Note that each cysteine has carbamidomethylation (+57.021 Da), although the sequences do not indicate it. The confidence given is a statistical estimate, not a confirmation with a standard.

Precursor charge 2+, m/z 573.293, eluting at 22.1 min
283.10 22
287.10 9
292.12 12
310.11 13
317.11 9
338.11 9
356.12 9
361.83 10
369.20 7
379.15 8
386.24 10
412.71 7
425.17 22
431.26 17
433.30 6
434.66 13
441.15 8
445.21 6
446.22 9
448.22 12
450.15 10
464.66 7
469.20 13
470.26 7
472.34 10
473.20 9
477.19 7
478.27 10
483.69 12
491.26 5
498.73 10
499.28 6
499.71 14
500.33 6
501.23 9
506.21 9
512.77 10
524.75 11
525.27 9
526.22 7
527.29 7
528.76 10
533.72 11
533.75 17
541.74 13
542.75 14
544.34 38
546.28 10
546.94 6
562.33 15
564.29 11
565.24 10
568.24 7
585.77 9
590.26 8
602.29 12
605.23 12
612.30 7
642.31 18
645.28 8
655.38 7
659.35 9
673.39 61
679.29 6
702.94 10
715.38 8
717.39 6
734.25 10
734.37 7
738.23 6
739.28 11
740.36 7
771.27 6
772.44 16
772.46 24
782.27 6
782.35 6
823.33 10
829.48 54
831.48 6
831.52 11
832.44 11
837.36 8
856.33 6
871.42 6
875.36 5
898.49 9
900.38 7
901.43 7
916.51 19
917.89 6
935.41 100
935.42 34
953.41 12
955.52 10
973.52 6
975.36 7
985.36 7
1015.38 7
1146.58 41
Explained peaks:
431.26 y(4)
544.34 y(5)
673.39 y(6)
772.46 y(7)
829.48 y(8)
916.51 y(9)
973.52 y(10)
317.11 b(4)
473.20 b(6)
655.38 y(6)-H2O
898.49 y(9)-H2O
955.52 y(10)-H2O
478.27 y(10)-H2O++
356.12 b(5)-H2O
445.21 a(6)
564.29 precursor-H2O++
Top candidate: GDGSGVELANVK [secure]
Mods: none
Elemental formula: C47H80N14O19
Backbone bonds with an ion: 7 of 11
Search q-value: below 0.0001
Protein match: Electron transfer flavoprotein subunit beta (etfB, Q57AT3)
Residues: 21-32
Measured neutral mass: 1144.571 Da
Order not fixed by the main ion series: G1-D2, A9-K12

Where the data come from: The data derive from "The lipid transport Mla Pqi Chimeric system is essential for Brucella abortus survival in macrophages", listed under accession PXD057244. Derived from Brucella abortus. Cells lysed with DDM buffer and sonicated; avidin blocking; MpcA-StrepTag affinity purification on MagStrep XT beads; FASP tryptic digestion; LC-MS/MS on a timsTOF Pro. Conditions of this sample: material: cell lysate; extract: Strep-tag affinity pull-down of MpcA (MagStrep XT beads). The peptides come from proteins digested with trypsin. Spectrometer: timsTOF Pro.